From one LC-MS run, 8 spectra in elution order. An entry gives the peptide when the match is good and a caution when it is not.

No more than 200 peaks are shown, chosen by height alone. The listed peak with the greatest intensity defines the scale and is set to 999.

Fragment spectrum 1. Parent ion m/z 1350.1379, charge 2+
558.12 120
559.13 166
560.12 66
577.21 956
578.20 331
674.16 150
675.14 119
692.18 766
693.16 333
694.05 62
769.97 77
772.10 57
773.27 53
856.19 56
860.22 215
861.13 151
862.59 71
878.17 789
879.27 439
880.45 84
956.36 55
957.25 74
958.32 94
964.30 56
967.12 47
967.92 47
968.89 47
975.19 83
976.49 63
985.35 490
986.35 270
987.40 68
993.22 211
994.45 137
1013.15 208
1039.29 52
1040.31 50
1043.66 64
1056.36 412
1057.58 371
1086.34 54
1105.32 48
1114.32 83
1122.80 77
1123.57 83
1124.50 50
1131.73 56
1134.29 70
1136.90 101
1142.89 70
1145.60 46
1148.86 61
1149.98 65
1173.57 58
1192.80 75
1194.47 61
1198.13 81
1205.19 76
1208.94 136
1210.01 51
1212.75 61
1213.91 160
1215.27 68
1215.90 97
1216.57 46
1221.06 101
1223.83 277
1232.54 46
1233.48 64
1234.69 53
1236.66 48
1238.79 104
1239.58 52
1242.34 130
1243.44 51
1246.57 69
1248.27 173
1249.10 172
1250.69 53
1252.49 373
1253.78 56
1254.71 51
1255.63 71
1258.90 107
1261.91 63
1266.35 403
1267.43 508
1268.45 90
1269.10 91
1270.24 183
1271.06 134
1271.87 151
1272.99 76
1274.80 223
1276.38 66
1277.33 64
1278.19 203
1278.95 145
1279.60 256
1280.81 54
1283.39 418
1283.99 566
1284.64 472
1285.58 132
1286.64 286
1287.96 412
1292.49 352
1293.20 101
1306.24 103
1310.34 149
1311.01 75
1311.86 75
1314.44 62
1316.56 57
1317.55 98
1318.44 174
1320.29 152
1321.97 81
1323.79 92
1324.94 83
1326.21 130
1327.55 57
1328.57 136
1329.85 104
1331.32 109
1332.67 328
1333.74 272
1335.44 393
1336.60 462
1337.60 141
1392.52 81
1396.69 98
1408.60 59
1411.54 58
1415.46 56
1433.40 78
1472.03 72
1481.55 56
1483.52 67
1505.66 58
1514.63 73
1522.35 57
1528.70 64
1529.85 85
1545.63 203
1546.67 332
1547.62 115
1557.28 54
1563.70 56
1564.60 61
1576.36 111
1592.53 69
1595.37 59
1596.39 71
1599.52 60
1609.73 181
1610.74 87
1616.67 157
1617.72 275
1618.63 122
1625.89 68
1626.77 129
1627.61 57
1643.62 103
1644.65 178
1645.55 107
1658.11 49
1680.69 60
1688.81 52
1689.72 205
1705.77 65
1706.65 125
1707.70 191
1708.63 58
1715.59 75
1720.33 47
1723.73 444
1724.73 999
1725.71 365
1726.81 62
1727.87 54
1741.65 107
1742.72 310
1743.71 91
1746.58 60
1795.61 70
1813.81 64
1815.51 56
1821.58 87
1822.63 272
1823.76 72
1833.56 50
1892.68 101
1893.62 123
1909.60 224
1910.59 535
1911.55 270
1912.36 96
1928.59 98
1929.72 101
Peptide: [TMT6plex]-TARPNSEAPLS[Phospho]GSEDADDSNK[TMT6plex] [60%]; else [TMT6plex]-TARPNSEAPLSGS[Phospho]EDADDSNK[TMT6plex] [40%]
Source protein: Eukaryotic translation initiation factor 5B (Eif5b, Q05D44)
Residues: 127-147
Ion assignments, assuming the first: 558.12 is b3, 559.13 is y3-H2O, 577.21 is y3, 578.20 is y3 isotope, 674.16 is y4-H2O, 692.18 is y4, 693.16 is y4 isotope, 860.22 is y6-H2O, 861.13 is y6-H2O isotope, 878.17 is y6, 879.27 is y6 isotope, 985.35 is b7, 986.35 is b7 isotope, 993.22 is y7, 1039.29 is b8-NH3, 1056.36 is b8, 1266.35 is y10, 1335.44 is y11-H3PO4, 1392.52 is b12-H3PO4, 1433.40 is y11, 1545.63 is y13-H3PO4, 1546.67 is y12, 1547.62 is y12 isotope, 1616.67 is y14-H3PO4, 1643.62 is y13, 1706.65 is b14, 1723.73 is b15-H3PO4, 1821.58 is b15, 1892.68 is b16, 1893.62 is b16 isotope

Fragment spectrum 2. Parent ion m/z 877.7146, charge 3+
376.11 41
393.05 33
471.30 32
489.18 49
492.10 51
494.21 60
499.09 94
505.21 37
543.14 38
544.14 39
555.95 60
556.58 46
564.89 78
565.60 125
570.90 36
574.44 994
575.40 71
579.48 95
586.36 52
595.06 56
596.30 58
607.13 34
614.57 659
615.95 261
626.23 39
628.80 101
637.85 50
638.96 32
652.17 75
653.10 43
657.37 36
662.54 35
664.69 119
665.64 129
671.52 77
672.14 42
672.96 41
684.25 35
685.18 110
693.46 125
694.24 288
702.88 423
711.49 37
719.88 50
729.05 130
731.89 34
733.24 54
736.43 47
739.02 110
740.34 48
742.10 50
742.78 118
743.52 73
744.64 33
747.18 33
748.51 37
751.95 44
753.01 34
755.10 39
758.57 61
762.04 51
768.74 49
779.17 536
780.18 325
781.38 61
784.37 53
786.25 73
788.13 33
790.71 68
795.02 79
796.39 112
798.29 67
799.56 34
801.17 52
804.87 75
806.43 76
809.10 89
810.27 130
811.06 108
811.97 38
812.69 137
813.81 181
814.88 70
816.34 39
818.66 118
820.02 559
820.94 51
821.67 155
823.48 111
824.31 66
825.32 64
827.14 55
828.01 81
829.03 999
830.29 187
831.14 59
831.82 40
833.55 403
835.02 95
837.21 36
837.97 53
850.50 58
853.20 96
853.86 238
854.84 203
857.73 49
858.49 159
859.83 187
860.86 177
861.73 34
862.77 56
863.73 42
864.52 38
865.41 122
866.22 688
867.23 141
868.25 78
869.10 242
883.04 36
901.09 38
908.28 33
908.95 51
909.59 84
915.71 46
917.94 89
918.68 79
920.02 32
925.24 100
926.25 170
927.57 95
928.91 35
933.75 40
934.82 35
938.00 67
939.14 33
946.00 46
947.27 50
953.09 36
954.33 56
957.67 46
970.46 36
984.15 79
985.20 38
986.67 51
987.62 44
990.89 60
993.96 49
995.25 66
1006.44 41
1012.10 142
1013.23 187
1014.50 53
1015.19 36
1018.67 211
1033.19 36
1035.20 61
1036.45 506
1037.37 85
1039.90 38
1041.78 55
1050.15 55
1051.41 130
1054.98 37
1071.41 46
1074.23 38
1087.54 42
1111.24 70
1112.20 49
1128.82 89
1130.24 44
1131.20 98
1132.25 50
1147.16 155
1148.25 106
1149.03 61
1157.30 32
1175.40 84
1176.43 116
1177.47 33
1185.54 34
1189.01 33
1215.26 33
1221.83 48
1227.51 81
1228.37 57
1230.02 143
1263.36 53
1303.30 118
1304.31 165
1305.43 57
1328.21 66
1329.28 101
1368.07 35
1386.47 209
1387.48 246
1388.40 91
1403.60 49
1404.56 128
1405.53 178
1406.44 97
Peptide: [TMT6plex]-GSDYSWSYQTPPSS[Phospho]PSTTMSR [60%]; else [TMT6plex]-GSDYSWSYQTPPS[Phospho]SPSTTMSR [35%]
Source protein: Protein MTSS 1 (Mtss1, Q8R1S4)
Residues: 253-273
Ion assignments, assuming the first: 489.18 is b3, 494.21 is y4, 565.60 is y10 2+ or y11-H3PO4 2+, 614.57 is y11 2+, 615.95 is y12-H3PO4 2+, 664.69 is y12 2+, 702.88 is b10 2+, 729.05 is y13 2+, 779.17 is y7, 780.18 is y7 isotope, 810.27 is y14 2+, 853.86 is y15 2+, 925.24 is b6, 1175.40 is b8, 1227.51 is y11, 1228.37 is y11 isotope, 1404.56 is b10

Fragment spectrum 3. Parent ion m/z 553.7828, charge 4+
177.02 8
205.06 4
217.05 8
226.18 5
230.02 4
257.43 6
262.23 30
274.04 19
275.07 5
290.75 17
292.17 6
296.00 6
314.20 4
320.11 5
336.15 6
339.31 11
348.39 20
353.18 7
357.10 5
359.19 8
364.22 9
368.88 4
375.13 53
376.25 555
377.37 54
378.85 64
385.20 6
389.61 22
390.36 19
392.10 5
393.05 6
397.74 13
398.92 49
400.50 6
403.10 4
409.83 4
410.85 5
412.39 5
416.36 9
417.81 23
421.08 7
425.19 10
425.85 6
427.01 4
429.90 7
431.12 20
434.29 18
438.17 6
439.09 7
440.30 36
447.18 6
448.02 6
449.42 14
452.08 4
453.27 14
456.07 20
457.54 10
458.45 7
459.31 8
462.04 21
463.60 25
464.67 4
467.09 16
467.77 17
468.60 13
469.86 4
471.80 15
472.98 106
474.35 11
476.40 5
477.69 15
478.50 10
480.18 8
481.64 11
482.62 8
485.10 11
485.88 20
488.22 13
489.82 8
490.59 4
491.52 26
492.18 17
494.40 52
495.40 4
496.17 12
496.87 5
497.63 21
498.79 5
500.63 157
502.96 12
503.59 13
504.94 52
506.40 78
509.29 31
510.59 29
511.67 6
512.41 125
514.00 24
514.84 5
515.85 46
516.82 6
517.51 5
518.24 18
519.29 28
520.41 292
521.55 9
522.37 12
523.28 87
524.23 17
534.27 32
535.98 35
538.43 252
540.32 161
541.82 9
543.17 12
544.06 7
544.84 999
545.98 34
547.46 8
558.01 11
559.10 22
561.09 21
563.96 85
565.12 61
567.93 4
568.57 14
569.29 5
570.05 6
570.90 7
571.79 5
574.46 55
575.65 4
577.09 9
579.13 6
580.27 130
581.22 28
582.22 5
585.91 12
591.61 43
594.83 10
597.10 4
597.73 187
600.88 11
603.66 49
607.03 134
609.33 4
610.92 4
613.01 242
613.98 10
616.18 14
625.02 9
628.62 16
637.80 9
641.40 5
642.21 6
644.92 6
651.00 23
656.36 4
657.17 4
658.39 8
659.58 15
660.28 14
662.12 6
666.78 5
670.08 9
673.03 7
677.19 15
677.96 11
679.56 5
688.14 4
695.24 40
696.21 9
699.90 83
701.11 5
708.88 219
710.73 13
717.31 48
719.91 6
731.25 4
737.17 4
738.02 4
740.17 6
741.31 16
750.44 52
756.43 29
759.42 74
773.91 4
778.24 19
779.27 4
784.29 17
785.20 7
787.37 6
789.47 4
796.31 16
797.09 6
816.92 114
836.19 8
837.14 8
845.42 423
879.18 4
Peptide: [TMT6plex]-FHLEPTS[Phospho]PPTTDGFK[TMT6plex] [90%]; else [TMT6plex]-FHLEPT[Phospho]SPPTTDGFK[TMT6plex] [5%]
Modified residues: a TMT 6/10/11-plex tag on the N-terminus, phosphorylation on S7 and a TMT 6/10/11-plex tag on K15
Matched intensity: 28%
Source protein: Glycogen [starch] synthase, liver (Gys2, Q8VCB3)
Residues: 621-635
Order not fixed by the main ion series: F1-E4, P5-T10
Ion assignments, assuming the first: 376.25 is y1, 512.41 is b7-H3PO4 2+, 523.28 is y2, 524.23 is y2 isotope, 580.27 is y3, 581.22 is y3 isotope, 695.24 is y4, 696.21 is y4 isotope, 699.90 is b10-H2O 2+, 708.88 is b10 2+, 756.43 is b4, 759.42 is b11 2+, 816.92 is b12 2+, 845.42 is b13 2+

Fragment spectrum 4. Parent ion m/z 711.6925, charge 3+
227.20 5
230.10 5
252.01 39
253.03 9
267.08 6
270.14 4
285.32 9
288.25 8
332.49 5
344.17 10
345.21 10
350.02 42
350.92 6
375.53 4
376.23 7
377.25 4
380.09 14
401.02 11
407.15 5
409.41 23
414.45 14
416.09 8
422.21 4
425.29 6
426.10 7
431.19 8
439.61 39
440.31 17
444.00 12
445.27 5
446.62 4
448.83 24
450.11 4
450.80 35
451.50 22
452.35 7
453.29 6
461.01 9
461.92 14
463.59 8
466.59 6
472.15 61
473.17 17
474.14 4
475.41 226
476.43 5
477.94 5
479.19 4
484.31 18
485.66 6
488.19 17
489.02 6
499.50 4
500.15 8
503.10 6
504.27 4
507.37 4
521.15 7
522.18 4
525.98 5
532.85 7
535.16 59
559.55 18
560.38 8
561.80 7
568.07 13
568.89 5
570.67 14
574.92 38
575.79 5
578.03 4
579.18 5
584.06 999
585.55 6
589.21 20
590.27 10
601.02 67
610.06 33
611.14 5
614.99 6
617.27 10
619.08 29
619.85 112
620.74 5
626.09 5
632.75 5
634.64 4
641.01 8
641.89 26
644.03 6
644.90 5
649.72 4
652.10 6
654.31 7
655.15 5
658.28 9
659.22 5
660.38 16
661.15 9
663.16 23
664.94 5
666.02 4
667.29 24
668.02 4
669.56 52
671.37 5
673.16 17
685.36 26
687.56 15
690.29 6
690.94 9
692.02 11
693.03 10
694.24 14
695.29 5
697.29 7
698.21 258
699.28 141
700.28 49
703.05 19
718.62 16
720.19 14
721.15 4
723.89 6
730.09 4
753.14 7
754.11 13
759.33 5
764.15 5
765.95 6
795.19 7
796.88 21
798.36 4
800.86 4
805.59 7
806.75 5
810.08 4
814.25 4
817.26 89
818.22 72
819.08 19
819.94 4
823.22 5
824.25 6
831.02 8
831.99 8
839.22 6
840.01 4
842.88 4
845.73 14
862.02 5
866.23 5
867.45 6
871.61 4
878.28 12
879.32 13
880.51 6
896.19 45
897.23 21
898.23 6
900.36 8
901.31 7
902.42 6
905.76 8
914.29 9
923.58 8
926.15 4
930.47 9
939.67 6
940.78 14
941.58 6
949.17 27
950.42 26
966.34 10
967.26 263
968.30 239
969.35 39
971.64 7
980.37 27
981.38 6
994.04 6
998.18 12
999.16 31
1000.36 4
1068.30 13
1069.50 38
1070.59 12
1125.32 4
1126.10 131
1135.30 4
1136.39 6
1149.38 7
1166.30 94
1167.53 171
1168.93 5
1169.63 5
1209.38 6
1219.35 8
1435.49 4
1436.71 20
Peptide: [TMT6plex]-NQPEPTAPAT[Phospho]PMTSLLR [99%]
Modified residues: a TMT 6/10/11-plex tag on the N-terminus and phosphorylation on T10
Matched intensity: 43%
Source protein: Sodium- and chloride-dependent GABA transporter 2 (Slc6a13, P31649)
Residues: 578-594
Order not fixed by the main ion series: N1-Q2, P3-E4, P5-T6, A9-T10, P11-R17
Ion assignments: 450.80 is y8-H3PO4 2+, 472.15 is b2, 473.17 is b2 isotope, 584.06 is y10 2+, 619.08 is y11 2+, 698.21 is b4, 699.28 is b4 isotope, 817.26 is y7, 896.19 is b6, 897.23 is b6 isotope, 949.17 is b7-H2O, 950.42 is b7-NH3, 967.26 is b7, 1069.50 is y9, 1070.59 is y9 isotope, 1166.30 is y10

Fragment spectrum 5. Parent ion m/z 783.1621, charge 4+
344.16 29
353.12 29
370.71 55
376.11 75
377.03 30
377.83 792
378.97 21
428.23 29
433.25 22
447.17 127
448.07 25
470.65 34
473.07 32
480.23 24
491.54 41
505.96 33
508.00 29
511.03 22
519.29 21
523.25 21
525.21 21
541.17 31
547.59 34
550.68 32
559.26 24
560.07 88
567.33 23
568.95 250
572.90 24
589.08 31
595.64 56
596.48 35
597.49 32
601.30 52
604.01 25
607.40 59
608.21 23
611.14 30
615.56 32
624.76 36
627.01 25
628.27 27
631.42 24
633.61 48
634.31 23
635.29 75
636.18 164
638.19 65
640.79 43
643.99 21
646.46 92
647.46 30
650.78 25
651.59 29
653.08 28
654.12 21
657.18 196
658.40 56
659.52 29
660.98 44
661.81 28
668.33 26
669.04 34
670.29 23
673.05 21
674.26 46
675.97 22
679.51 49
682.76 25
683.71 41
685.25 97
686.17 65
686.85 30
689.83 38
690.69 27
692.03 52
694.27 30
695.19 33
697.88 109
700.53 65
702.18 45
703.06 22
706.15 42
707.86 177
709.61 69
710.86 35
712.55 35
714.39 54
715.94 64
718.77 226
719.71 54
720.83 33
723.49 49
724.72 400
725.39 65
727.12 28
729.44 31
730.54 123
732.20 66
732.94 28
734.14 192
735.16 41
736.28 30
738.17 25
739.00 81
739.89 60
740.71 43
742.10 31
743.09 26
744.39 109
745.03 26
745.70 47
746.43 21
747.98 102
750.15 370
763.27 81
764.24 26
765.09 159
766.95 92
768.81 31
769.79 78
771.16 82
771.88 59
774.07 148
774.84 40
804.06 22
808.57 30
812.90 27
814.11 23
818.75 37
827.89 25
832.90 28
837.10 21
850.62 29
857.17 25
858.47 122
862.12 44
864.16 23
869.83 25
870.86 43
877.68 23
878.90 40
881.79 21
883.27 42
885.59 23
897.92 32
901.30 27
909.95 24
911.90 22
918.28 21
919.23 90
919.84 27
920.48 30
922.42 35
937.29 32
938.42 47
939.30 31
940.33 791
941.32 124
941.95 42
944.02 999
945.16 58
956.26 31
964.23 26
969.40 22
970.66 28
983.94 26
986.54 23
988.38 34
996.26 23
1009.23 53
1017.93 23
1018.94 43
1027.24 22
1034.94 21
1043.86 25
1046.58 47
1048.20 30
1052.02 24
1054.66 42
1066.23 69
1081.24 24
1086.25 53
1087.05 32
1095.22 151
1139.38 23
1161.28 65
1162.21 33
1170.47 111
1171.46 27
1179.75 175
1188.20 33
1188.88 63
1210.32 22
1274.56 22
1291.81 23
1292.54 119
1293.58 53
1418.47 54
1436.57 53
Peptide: [TMT6plex]-LGEQGPEPGPTPPQTPT[Phospho]PPSTPPLAK[TMT6plex] [80%]; else [TMT6plex]-LGEQGPEPGPTPPQTPTPPST[Phospho]PPLAK[TMT6plex] [10%]
Source protein: Rho GTPase-activating protein 17 (Arhgap17, Q3UIA2)
Residues: 720-745
Ion assignments, assuming the first: 376.11 is y1, 377.83 is y5 2+, 447.17 is y2, 448.07 is y2 isotope, 568.95 is y9 2+, 657.18 is b4 or y4, 707.86 is y11 2+, 858.47 is b15 2+, 919.23 is y15 2+, 940.33 is b7, 941.32 is b7 isotope, 1292.54 is b11, 1293.58 is b11 isotope

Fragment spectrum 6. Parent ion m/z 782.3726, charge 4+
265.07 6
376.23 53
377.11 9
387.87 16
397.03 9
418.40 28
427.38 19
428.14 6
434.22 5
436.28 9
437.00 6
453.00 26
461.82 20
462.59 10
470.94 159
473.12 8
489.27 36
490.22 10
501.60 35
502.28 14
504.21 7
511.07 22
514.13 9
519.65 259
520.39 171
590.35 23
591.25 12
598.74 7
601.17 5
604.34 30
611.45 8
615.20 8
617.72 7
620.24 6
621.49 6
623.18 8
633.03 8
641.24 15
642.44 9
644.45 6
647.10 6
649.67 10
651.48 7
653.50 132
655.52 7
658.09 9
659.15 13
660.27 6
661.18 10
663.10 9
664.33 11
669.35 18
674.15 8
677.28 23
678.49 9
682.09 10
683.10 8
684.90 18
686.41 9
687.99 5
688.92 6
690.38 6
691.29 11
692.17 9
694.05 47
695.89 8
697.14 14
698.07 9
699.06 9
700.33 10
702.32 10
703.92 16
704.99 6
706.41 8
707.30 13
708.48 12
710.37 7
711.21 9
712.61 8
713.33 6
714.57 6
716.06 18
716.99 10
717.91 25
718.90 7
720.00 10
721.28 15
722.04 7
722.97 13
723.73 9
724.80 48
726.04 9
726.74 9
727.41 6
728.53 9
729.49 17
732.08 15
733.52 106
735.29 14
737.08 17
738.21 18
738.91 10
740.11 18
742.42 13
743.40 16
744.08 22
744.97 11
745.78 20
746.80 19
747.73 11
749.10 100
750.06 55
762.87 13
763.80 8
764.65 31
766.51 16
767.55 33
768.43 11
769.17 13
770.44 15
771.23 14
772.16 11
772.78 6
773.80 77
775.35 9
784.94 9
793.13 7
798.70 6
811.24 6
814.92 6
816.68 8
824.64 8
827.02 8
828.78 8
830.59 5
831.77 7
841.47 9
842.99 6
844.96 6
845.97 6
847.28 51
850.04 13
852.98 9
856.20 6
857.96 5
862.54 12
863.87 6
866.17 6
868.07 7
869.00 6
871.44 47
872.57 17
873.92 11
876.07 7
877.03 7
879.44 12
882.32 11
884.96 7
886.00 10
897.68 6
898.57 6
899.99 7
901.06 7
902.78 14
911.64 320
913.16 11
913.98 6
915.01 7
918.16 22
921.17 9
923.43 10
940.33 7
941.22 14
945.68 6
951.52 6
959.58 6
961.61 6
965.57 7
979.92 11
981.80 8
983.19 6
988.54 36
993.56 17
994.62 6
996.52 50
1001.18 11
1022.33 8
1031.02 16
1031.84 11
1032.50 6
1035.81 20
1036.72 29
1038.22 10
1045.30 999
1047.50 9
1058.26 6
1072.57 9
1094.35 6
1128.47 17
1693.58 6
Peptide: [TMT6plex]-SPGSGSQS[Phospho]SGWHEVEPGLPS[Phospho]PSTLK[TMT6plex] [30%]; else [TMT6plex]-SPGSGSQSS[Phospho]GWHEVEPGLPS[Phospho]PSTLK[TMT6plex] [25%]; else [TMT6plex]-S[Phospho]PGSGSQSSGWHEVEPGLPS[Phospho]PSTLK[TMT6plex] [20%]; else [TMT6plex]-SPGS[Phospho]GSQSSGWHEVEPGLPS[Phospho]PSTLK[TMT6plex] [5%]; else other [20%]
Ion assignments, assuming the first: 376.23 is y1, 377.11 is y1 isotope, 489.27 is y2, 490.22 is y2 isotope, 519.65 is y7 2+, 590.35 is y3, 604.34 is y10-H3PO4 2+, 653.50 is y10 2+, 677.28 is y4, 717.91 is y11 2+, 767.55 is y12 2+, 847.28 is b14 2+, 911.64 is b15 2+, 988.54 is b17 2+, 1045.30 is b18 2+

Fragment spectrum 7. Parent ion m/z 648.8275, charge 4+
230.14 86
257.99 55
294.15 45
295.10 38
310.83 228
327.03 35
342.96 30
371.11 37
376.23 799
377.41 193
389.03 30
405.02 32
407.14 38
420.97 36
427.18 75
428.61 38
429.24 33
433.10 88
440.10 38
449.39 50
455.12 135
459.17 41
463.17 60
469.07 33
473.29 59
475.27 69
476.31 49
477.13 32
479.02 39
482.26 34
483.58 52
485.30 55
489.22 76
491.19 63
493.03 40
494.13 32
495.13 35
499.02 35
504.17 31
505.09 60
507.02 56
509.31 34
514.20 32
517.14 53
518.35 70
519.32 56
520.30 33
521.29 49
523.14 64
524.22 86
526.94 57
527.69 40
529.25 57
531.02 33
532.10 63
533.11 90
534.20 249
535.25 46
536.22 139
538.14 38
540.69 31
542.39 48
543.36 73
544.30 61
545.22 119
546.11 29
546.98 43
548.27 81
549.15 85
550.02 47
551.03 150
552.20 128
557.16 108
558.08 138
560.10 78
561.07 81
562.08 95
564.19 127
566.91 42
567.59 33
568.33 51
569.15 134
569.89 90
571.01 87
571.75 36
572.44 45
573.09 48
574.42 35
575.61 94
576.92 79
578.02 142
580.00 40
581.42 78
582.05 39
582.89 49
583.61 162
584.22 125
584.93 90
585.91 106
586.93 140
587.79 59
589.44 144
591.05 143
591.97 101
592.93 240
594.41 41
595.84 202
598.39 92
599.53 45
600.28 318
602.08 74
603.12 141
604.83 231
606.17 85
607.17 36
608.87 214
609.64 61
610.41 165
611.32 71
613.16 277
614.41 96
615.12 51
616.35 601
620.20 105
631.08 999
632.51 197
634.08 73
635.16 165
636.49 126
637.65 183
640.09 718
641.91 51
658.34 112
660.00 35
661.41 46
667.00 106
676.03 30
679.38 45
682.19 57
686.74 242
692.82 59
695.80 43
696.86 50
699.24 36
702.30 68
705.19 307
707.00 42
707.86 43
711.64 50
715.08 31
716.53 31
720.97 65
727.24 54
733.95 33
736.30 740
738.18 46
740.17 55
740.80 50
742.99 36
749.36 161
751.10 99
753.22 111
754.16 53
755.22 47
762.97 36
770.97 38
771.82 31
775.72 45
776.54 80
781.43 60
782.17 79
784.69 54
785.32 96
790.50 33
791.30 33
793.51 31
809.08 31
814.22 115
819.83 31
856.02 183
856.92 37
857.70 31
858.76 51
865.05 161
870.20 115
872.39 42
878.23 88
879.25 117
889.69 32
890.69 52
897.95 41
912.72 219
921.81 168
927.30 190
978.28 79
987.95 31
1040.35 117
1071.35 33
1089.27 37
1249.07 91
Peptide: [TMT6plex]-S[Phospho]TAALSGDTASC[Carbamidomethyl]SPIIMPFK[TMT6plex] [35%]; else [TMT6plex]-STAALS[Phospho]GDTASC[Carbamidomethyl]SPIIMPFK[TMT6plex] [30%]; else [TMT6plex]-ST[Phospho]AALSGDTASC[Carbamidomethyl]SPIIMPFK[TMT6plex] [25%]; else [TMT6plex]-STAALSGDT[Phospho]ASC[Carbamidomethyl]SPIIMPFK[TMT6plex] [10%]
Source protein: Ensconsin (Map7, O88735)
Residues: 242-261
Ion assignments, assuming the first: 310.83 is y3 2+, 376.23 is y1, 377.41 is y1 isotope, 569.15 is b3, 592.93 is b10 2+, 620.20 is y3, 636.49 is b11 2+, 640.09 is b4, 705.19 is y10 2+, 753.22 is b5, 754.16 is b5 isotope, 865.05 is b15 2+

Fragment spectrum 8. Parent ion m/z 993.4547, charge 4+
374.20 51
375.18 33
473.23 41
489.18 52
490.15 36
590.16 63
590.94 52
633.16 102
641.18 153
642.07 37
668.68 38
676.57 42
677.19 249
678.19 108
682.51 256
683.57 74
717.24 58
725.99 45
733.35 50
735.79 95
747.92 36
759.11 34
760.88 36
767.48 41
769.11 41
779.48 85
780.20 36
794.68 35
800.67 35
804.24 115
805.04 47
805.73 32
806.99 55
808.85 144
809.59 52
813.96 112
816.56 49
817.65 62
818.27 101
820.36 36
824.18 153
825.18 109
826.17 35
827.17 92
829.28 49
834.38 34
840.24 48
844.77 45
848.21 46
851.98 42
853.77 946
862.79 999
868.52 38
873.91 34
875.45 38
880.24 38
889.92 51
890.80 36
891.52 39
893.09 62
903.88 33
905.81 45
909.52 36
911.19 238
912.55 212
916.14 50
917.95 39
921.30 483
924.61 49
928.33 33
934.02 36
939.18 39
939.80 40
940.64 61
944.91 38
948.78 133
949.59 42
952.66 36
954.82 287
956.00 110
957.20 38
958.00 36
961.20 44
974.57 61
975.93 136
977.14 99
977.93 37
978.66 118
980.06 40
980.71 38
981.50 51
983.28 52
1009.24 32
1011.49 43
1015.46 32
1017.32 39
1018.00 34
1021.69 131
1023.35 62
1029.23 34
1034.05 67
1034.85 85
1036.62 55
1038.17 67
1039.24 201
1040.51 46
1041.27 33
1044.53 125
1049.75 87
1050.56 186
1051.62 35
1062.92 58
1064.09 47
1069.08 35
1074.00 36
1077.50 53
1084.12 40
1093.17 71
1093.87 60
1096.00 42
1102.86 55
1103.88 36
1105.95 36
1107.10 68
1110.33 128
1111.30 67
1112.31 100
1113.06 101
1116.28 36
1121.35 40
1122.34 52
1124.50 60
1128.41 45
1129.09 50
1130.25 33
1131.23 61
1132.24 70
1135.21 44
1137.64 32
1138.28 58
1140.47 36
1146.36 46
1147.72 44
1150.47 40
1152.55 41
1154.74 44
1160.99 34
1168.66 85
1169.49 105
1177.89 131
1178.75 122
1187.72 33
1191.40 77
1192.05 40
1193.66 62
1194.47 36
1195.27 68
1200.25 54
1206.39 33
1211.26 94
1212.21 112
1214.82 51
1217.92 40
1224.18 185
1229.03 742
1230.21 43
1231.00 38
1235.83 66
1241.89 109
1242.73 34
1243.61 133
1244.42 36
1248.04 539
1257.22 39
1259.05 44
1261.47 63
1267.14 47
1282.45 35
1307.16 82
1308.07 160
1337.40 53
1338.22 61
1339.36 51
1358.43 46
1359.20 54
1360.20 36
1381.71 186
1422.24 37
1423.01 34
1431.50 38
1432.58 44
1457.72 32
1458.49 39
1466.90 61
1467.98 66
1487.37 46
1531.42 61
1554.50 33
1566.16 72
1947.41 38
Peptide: [TMT6plex]-STST[Phospho]PNVHMVSTTAPMDSSLMQFTAQSFSTDAAGR [25%]; else [TMT6plex]-STSTPNVHMVS[Phospho]TTAPMDSSLMQFTAQSFSTDAAGR [25%]; else [TMT6plex]-STS[Phospho]TPNVHMVSTTAPMDSSLMQFTAQSFSTDAAGR [10%]; else [TMT6plex]-STSTPNVHMVST[Phospho]TAPMDSSLMQFTAQSFSTDAAGR [10%]; else other [30%]
Ion assignments, assuming the first: 489.18 is y5, 590.16 is y6, 633.16 is b10-H3PO4 2+ or b9 2+, 677.19 is y7, 678.19 is y7 isotope, 682.51 is b10 2+, 824.18 is y8, 827.17 is b13 2+, 862.79 is b14 2+, 911.19 is y9, 1039.24 is y10, 1110.33 is y11, 1111.30 is y11 isotope, 1112.31 is b19-NH3 2+ or b19-H2O 2+, 1128.41 is b20-H3PO4 2+, 1177.89 is b20 2+, 1211.26 is y12, 1307.16 is b22 2+, 1358.43 is y13

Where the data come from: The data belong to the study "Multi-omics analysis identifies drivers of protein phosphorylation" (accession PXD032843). Sample: Mus musculus. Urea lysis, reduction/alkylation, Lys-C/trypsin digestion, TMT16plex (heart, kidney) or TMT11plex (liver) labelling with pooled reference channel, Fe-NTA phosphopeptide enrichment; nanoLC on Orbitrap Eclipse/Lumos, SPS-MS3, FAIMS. Recorded for this sample: strain: Collaborative Cross strains (mixed in multiplex); material: liver; treatment: fasted 6 hours; extract: Fe-NTA phosphopeptide enrichment; multiplexed samples: male and female mice of 58 Collaborative Cross strains plus pooled reference. Digestion: trypsin. Fragmentation mode: CID. Fragment m/z values are accurate only to about 0.5.